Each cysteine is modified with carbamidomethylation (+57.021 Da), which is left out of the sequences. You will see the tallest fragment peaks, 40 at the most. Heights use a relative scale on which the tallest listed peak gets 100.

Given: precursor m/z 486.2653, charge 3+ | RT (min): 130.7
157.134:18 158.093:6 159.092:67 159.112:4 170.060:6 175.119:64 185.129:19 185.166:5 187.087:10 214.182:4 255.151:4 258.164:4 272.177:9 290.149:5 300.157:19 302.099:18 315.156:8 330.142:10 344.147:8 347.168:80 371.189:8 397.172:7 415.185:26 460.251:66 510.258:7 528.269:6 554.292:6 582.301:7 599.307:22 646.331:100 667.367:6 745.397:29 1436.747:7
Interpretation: LALDDALVWIGDR
Chance of being right: 99%
Lower-ranked matches: none
Monoisotopic mass: 1455.7722 Da; Precursor mass error: +1.3 ppm; Matched intensity: 87%; Protein match: Penicillin amidase family protein (SPO2078, Q5LRP7); Protein's organism: Ruegeria pomeroyi; Measured neutral mass: 1455.774 Da; Stretches of unproven order: L1-A2, L3-D5
Fragment annotation:
ion	m/z
y(1)	175.119
y(2)	290.149
y(3)	347.168
y(4)	460.251
y(5)	646.331
y(6)	745.397
b(2)	185.129
b(5)	528.269
b(6)	599.307
y(1)-NH3	158.093
y(3)-NH3	330.142
y(5)-NH3²⁺	315.156
b(5)-H2O	510.258
a(2)	157.134
internal ALD	300.157
internal DDA	302.099
internal LDD	344.147
internal ALDD	415.185
immonium W	159.092

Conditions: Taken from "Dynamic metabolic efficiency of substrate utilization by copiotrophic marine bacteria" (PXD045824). The study's record names Alteromonas macleodii and Ruegeria pomeroyi DSS-3. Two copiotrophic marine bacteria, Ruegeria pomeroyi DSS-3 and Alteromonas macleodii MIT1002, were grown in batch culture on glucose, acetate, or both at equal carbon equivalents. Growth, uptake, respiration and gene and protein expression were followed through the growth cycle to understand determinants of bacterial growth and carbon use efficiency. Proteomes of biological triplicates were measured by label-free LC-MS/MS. Recorded for this sample: strain: DSS-3; material: cells; medium: acetate. Enzymatic digestion was performed using trypsin. What were the spectra measured on? Orbitrap Fusion.